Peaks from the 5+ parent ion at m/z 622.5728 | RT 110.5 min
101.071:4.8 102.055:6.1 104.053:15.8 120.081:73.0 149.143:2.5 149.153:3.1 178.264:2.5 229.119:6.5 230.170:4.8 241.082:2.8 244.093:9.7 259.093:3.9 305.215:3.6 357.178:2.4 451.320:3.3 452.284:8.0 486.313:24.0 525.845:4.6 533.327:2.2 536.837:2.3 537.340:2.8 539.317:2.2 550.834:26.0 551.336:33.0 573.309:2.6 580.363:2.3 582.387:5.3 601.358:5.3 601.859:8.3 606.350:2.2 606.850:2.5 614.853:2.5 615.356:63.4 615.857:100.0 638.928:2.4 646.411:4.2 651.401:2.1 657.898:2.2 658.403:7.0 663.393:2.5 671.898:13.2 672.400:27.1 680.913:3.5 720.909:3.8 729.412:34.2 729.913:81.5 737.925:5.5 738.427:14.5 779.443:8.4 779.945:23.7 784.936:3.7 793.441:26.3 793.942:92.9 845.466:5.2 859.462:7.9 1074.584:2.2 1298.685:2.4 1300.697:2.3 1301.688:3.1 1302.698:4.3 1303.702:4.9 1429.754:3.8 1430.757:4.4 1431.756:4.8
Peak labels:
- immonium Q, 101.071
- immonium E, 102.055
- cleaved tag, 305.215
- y1, 451.320
- b4^2+, 525.845
- y2, 580.363
- b5^2+, 582.387
- b6^2+, 638.928
- y3, 651.401
Interpretation: [TMTpro]-K[TMTpro]LEALLQGGEVEEVILQAEK[TMTpro], probable, 90%
Modified residues: a TMTpro tag on the N-terminus, a TMTpro tag on K1 and a TMTpro tag on K20
Elemental formula: C121[13C]21H241N27[15N]6O42
Mass error: +0.4 ppm
Bonds covered: 6 of 19
Protein: NADH dehydrogenase [ubiquinone] 1 alpha subcomplex subunit 5 (Ndufa5, Q9CPP6)
Location: 67-86
Neutral mass: 3107.828 Da

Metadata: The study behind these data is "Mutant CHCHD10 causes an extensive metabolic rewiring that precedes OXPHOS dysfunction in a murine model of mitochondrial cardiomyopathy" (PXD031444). The sample comes from Mus musculus. Recorded for this sample: material: heart. Proteins were proteolysed with trypsin. MS instrument: Orbitrap Fusion Lumos | fragmentation: HCD.